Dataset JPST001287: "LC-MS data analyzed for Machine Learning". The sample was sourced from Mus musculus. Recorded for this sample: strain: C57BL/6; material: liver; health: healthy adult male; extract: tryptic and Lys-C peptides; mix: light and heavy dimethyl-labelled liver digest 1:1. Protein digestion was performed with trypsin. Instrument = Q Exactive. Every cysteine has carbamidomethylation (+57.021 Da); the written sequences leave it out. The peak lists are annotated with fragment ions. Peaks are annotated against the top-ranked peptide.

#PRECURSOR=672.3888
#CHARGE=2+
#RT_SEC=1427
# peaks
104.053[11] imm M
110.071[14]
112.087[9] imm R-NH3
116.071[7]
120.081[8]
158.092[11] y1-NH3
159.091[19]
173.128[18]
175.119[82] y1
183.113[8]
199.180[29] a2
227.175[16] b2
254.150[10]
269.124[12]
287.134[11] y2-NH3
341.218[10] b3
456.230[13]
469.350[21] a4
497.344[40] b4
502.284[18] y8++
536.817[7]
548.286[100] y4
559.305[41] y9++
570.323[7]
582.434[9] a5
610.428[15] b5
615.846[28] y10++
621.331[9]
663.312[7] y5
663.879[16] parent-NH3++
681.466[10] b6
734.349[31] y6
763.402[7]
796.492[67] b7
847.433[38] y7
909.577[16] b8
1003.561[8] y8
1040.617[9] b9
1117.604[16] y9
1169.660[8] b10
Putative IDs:
1. LLNK[+28.0313]LADLMER (confidence 0.90)
Chemical formula: C59H106N16O17S | Mass error: -0.9 ppm | Matched intensity: 83% | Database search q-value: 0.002 | Neutral mass: 1342.763 Da | Order taken from the database: none